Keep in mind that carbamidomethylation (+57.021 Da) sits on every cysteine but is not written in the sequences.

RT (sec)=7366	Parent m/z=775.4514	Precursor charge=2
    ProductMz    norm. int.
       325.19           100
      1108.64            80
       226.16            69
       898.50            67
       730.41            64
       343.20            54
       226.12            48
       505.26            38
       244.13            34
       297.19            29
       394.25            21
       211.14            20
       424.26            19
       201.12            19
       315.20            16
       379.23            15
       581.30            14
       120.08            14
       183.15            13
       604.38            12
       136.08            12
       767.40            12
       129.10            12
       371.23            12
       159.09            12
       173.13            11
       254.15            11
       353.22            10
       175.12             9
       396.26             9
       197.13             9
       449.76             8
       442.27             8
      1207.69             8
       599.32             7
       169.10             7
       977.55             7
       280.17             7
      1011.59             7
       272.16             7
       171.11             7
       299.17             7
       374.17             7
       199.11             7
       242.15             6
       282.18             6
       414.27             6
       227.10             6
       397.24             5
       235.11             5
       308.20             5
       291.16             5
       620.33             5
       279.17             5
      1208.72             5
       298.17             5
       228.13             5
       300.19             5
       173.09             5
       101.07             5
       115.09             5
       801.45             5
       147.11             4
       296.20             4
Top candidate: AATVVPLPAPKPEFL (very high, 99%)
Mass error: -2.1 ppm; Cleavages seen: 9 of 14
Ion assignments:
  115.09 a2
  120.08 imm. F
  169.10 internal PA
  173.09 internal AT
  173.13 internal TV-28
  183.15 internal PL-28
  197.13 internal VP
  199.11 internal PE-28
  201.12 internal TV
  211.14 internal PL
  226.12 b3-18
  226.16 internal PK
  227.10 internal PE
  244.13 b3
  254.15 internal ATV-18
  272.16 internal ATV
  279.17 y2
  282.18 internal LPA
  296.20 internal VVP
  297.19 internal APK
  300.19 internal TVV
  308.20 internal PLP
  315.20 a4
  325.19 b4-18
  343.20 b4
  371.23 internal ATVV
  374.17 internal PEF
  379.23 internal PLPA
  394.25 internal PAPK
  397.24 internal TVVP
  414.27 a5
  424.26 b5-18
  442.27 b5
  449.76 y8^2+
  505.26 y4
  599.32 internal PKPEF
  604.38 internal PLPAPK
  730.41 y6
  801.45 y7
  898.50 y8
  1011.59 y9
  1108.64 y10

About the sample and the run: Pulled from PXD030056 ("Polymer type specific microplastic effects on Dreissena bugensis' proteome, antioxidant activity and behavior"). The sample originates from Dreissena rostriformis bugensis. Sample details: material: digestive gland. Digestion enzyme: trypsin. Instrument of acquisition: Q Exactive HF-X.